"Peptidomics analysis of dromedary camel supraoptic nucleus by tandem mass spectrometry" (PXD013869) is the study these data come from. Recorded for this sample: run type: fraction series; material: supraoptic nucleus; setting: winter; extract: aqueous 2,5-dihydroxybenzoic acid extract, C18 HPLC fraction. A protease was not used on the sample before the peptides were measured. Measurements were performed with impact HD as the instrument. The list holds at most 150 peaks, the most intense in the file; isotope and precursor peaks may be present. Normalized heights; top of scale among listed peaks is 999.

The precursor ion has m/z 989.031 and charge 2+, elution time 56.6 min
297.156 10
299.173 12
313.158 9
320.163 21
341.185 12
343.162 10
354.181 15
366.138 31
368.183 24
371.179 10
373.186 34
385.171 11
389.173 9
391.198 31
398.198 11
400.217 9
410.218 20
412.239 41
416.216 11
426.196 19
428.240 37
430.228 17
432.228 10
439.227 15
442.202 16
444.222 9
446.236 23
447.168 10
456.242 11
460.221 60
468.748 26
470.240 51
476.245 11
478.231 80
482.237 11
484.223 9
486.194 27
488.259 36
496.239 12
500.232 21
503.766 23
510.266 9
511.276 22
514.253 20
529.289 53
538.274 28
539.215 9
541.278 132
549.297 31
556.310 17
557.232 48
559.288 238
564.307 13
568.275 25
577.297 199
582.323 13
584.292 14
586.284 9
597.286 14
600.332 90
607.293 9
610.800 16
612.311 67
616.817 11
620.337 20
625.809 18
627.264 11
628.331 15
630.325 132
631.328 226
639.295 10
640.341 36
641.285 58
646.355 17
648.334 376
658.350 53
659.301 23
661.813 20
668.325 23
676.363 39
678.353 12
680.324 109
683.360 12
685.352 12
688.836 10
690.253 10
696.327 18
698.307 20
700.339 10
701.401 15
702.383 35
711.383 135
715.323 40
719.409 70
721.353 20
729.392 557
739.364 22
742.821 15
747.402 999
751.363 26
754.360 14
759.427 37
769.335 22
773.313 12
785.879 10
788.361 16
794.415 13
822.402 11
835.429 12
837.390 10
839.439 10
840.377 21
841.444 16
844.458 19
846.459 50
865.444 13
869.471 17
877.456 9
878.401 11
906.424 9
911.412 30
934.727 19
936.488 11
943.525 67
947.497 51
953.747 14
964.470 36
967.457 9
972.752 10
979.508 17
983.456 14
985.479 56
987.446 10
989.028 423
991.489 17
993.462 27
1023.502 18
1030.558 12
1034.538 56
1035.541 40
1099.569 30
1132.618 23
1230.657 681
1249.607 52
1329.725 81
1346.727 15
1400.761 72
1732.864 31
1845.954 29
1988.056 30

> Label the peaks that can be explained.
320.163 b3, 373.186 b4-H2O, 391.198 b4, 400.217 int SKPS, 460.221 b5-H2O, 478.231 b5, 500.232 int PSSDL, 559.288 b6-H2O, 577.297 b6, 600.332 int PVSTSK, 620.337 a7, 630.325 b7-H2O, 631.328 y6, 648.334 b7, 719.409 a8, 729.392 b8-H2O, 747.402 b8, 759.427 y7, 844.458 b9, 846.459 y8, 943.525 b10, 947.497 y9, 989.028 precursor++, 1030.558 b11, 1034.538 y10, 1035.541 y10 13C, 1230.657 y12, 1329.725 y13, 1346.727 b14, 1400.761 y14, 1732.864 b18, 1845.954 b19

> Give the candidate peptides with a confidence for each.
1. FATASVAVPVSTSKPSSDLL (confidence 99%)

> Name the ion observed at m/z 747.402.
m/z 747.402 is b8: the first 8 residues (FATASVAV), charge 1+.

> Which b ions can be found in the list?
b3, b4, b5, b6, b7, b8, b9, b10, b11, b14, b18 and b19.

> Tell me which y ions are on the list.
y6, y7, y8, y9, y10, y12, y13 and y14.